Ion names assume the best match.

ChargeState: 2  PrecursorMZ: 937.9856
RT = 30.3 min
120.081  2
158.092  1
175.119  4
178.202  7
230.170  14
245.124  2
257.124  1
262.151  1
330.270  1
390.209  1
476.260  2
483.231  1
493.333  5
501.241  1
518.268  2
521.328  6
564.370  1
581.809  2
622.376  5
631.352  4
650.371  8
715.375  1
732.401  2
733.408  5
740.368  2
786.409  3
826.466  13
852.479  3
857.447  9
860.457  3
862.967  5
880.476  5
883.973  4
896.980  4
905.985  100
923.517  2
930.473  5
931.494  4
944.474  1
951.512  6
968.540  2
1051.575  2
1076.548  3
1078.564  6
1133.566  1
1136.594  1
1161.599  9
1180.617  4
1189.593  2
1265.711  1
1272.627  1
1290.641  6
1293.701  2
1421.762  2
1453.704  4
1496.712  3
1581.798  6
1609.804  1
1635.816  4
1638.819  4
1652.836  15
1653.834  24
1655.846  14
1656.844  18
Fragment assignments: 120.081 Imm-F; 158.092 y1-NH3+; 175.119 y1+; 230.170 intact tag; 245.124 y2-NH3+; 262.151 y2+; 330.270 a1+; 390.209 y3+; 493.333 a2+; 501.241 y4-NH3+; 518.268 y4+; 521.328 b2+; 622.376 a3+; 631.352 y5+; 650.371 b3+; 715.375 y6-NH3+; 732.401 y6+; 733.408 b4-CH4SO+; 860.457 y7+; 880.476 b5-CH4SO+; 905.985 precursor-CH4SO++; 931.494 y8+; 944.474 b5+; 951.512 b6-CH4SO+; 1078.564 y9+; 1161.599 y10-CH4SO+; 1180.617 b8-CH4SO+; 1290.641 y11-CH4SO+; 1293.701 b9-CH4SO+; 1421.762 b10-CH4SO+; 1453.704 y12-CH4SO+
Proposed peptide: K[TMT6plex]YEM[Oxidation]FAQTLQQSR, 50%; else [TMT6plex]-KYEM[Oxidation]FAQTLQQSR, 45%
Organism: Mus musculus
Neutral mass: 1873.957 Da

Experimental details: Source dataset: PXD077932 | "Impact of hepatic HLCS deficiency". Sample organism: Mus musculus. Conditions of this sample: run type: fraction series; material: liver; genotype: Hlcs floxed; time: 24 h fasted; tmt mix: eGFP-injected control and iCre-injected Hlcs liver knockout; fraction: 2. Enzyme used for proteolysis: trypsin. For these measurements the instrument was Orbitrap Fusion Lumos and fragmentation was done by HCD.